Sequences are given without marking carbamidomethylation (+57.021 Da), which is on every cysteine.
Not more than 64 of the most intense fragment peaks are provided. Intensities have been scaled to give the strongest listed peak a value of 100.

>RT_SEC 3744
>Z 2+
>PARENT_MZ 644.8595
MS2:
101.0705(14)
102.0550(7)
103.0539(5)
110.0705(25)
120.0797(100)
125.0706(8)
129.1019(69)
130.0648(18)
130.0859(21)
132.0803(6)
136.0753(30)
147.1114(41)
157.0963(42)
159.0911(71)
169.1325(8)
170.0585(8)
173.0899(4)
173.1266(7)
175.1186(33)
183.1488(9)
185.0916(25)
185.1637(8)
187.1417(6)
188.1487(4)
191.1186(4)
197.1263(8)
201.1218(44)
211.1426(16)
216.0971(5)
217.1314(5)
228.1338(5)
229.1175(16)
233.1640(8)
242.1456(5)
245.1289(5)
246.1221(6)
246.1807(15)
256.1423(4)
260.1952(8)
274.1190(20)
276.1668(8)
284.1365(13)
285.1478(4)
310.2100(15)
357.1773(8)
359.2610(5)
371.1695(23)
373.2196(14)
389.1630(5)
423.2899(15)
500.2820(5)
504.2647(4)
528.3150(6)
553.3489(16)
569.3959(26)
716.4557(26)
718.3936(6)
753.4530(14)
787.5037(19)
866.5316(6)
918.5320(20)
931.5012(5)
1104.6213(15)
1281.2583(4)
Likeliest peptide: SPWMAFPVLIK
P(correct): 99%
Theoretical neutral mass: 1287.7050 Da; Explained intensity: 51%; Bond coverage: 7 of 10; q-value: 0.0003; Observed mass: 1287.704 Da
Ion assignments: 120.0797 = immonium F; 129.1019 = y1-H2O; 130.0859 = y1-NH3; 147.1114 = y1; 157.0963 = a2; 159.0911 = immonium W; 185.0916 = b2; 260.1952 = y2; 310.2100 = int PVL; 371.1695 = b3; 389.1630 = int WMA; 569.3959 = y5; 716.4557 = y6; 787.5037 = y7; 918.5320 = y8; 1104.6213 = y9

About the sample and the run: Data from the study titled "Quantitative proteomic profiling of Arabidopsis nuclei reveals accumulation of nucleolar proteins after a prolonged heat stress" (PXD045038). The sample under study is from Arabidopsis thaliana. Sample details: strain: Col-0; material: seedling nuclei; time: 15-day-old seedlings; medium: MS medium with 1% sucrose; extract: nuclear protein extract. Proteins were digested with trypsin. Acquired on Q Exactive Plus.